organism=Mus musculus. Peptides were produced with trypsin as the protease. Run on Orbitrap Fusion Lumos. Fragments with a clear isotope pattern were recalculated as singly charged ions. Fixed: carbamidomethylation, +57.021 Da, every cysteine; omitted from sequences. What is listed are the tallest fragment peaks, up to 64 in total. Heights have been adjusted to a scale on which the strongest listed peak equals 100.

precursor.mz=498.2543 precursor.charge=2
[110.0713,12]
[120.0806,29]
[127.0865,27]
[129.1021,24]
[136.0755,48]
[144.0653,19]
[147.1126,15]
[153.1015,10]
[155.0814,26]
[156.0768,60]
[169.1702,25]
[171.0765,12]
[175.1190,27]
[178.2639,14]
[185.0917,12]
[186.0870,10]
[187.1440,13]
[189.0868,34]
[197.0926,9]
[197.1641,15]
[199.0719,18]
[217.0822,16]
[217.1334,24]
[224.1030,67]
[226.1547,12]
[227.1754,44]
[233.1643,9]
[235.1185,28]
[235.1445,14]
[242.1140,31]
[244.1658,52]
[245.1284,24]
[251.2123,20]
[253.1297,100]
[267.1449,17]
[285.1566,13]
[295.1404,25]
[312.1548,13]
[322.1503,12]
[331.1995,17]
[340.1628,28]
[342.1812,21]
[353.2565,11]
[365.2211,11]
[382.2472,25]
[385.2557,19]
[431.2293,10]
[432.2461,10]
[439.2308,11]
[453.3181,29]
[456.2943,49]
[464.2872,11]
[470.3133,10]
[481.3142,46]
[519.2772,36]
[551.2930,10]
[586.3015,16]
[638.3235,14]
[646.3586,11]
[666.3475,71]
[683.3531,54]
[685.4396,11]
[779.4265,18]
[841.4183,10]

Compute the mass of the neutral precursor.
Applying (m/z − 1.00728) × 2 yields 994.494 Da.

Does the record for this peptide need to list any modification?
No.

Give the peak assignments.
  147.1126 y1
  244.1658 y2
  331.1995 y3
  432.2461 y4
  519.2772 y5
  666.3475 y6
  779.4265 y7
  217.0822 b2
  129.1021 y1-H2O
  226.1547 y2-H2O
  199.0719 b2-H2O
  312.1548 b3-H2O
  189.0868 a2
  120.0806 F immonium

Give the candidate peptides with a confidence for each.
DTIFSTSPK
How sure: secure, 99%